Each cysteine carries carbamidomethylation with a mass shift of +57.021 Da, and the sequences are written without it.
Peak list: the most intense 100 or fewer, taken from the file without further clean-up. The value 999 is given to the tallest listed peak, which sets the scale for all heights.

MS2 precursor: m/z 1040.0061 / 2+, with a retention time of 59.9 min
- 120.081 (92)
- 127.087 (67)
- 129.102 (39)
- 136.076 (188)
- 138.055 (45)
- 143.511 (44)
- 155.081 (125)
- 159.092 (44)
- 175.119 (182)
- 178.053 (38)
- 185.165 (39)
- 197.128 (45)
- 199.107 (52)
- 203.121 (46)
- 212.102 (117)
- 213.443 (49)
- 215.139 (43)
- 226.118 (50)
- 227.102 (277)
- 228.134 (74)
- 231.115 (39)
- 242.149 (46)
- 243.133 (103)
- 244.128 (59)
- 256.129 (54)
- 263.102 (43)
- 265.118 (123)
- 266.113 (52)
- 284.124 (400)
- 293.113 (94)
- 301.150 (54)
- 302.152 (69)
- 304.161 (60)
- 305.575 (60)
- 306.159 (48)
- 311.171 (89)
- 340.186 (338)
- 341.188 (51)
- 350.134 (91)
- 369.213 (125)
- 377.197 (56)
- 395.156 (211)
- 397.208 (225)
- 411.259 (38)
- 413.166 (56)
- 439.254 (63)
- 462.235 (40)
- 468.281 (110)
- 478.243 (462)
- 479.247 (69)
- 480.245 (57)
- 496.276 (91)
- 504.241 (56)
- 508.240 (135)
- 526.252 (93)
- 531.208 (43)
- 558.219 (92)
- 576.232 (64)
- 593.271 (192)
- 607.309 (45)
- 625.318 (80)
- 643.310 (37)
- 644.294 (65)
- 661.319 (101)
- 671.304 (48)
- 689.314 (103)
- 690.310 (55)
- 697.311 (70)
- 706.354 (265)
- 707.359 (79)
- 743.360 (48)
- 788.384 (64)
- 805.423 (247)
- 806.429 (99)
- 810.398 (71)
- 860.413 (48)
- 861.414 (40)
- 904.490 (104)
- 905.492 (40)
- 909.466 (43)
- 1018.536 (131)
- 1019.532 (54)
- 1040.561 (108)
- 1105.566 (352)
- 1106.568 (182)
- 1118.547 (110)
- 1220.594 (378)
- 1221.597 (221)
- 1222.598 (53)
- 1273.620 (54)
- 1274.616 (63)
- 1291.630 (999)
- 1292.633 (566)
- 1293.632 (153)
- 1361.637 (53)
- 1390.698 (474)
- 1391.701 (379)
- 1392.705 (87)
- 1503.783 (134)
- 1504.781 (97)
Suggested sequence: YEGPELVADSNVVLDTAMR
Estimated confidence: 99%
Mods: none
Matched intensity: 75%
Bonds covered: 16 of 18
Explained peaks: 127.087 = int. GP-CO, 136.076 = imm(Y), 155.081 = int. GP, 175.119 = y1, 199.107 = int. PE-CO, 215.139 = int. EL-CO, 227.102 = int. PE, 243.133 = int. EL, 265.118 = a2, 266.113 = int. EGP-H2O, 284.124 = int. EGP, 293.113 = b2, 301.150 = int. SNV, 306.159 = y2, 340.186 = int. PEL, 341.188 = int. PEL iso1, 350.134 = b3, 377.197 = y3, 397.208 = int. GPEL, 413.166 = int. EGPE, 439.254 = int. PELV, 478.243 = y4, 479.247 = y4 iso1, 558.219 = b5-H2O, 576.232 = b5, 593.271 = y5, 625.318 = int. PELVAD, 661.319 = a6, 671.304 = b6-H2O, 689.314 = b6, 706.354 = y6, 707.359 = y6 iso1, 788.384 = b7, 805.423 = y7, 806.429 = y7 iso1, 904.490 = y8, 905.492 = y8 iso1, 1018.536 = y9, 1019.532 = y9 iso1, 1105.566 = y10, 1106.568 = y10 iso1, 1220.594 = y11, 1221.597 = y11 iso1, 1222.598 = y11 iso2, 1273.620 = y12-H2O, 1274.616 = y12-H2O iso1, 1291.630 = y12, 1292.633 = y12 iso1, 1293.632 = y12 iso2, 1390.698 = y13, 1391.701 = y13 iso1, 1392.705 = y13 iso2, 1503.783 = y14, 1504.781 = y14 iso1

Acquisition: Species of origin: Mus musculus. The sample: treatment: pulsed SILAC heavy lysine diet. The digesting enzyme was trypsin. The method of fragmentation was HCD.